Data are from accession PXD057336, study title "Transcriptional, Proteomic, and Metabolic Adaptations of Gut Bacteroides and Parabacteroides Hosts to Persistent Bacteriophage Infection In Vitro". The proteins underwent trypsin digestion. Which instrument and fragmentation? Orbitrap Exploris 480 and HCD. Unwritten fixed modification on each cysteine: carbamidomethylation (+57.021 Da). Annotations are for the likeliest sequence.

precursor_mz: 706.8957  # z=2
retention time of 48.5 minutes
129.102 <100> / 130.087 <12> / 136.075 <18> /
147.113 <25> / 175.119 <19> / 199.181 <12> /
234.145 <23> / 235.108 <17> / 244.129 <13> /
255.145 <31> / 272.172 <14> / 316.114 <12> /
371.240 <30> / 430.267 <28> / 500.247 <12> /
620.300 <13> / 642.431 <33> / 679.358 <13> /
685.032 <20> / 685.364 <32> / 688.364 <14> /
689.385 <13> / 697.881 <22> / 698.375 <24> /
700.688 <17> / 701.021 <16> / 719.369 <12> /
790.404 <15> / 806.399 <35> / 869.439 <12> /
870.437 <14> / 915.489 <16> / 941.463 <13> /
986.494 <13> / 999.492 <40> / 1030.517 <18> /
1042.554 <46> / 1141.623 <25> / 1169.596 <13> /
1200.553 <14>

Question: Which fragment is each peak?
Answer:
- 175.119: y1+ +R
- 272.172: y2+ +P
- 371.240: y3+ +V
- 688.364: y6+ +STE
- 915.489: y8+ +NL
- 1030.517: y9+ +D
- 1042.554: b9+
- 1141.623: b10+ +V
- 255.145: y2-NH3+
- 1169.596: y10-NH3+
- 199.181: a2+

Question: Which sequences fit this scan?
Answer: IIRDNLSTEVPR
Probability correct: 99%
Close rivals: none close

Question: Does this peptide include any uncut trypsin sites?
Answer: Yes; the enzyme missed 1, after R3.

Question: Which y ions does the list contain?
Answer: y1, y2, y3, y6, y8 and y9.

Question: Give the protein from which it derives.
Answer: Gliding motility protein GldM (gldM, A0A414L0T0, Bacteroides intestinalis), residues 163 to 174.

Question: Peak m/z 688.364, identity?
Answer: What appears at m/z 688.364 is y6+, namely the last 6 residues (STEVPR), charge 1+.